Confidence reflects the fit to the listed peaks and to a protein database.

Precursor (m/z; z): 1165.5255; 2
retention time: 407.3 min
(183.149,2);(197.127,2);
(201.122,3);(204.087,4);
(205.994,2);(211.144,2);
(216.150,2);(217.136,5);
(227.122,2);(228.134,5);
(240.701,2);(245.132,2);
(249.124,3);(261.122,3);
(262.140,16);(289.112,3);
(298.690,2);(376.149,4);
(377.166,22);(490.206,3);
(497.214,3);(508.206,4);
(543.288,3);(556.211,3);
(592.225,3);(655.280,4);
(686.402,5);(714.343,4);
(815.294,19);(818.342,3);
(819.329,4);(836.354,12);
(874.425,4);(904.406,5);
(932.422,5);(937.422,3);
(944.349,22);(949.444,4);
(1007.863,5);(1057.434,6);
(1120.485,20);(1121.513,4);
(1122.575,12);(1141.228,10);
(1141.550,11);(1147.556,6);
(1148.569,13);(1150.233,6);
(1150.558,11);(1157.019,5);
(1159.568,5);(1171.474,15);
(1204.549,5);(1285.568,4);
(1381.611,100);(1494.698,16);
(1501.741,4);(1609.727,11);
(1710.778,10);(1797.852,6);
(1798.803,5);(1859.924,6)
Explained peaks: y(2) = 262.14, y(3) = 377.17, y(4) = 508.21, y(5) = 655.28, y(7) = 944.35, y(8) = 1057.43, y(9) = 1171.47, y(11) = 1381.61, y(12) = 1494.70, y(13) = 1609.73, y(14) = 1710.78, b(2) = 245.13, b(8) = 836.35, b(11) = 1159.57, b(2)-H2O = 227.12, b(8)-H2O = 818.34, b(8)-NH3 = 819.33, b(11)-H2O = 1141.55, a(2) = 217.14, prec-NH3++ = 1157.02, LP-CO internal = 183.15, LP internal = 211.14, LN internal = 228.13, SSN internal = 289.11, SSNS internal = 376.15
Potential peptides: {"LMSSNSTDLPLNIEC[Carbamidomethyl]FMN[Deamidated]DK": "99%"}
PTMs: carbamidomethylation on C15 and deamidation on N18
Monoisotopic mass: 2329.0276 Da
Precursor error: +3.8 ppm
Matched intensity: 59%
Backbone bonds with an ion: 12 of 19
From protein: Heat shock protein 105 kDa (HSPH1, Q92598)
Residues: 276-295
Taxon: Homo sapiens
Stretches of unproven order: L1-M2, S3-S6, P10-L11, E14-C15, D19-K20

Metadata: The analysed material came from Homo sapiens. Sample details: material: cell lysate tryptic digest; method: 1D RP UHPLC-MS/MS, 600 min gradient. Peptides were generated by digestion with trypsin. MS/MS fragmentation: HCD.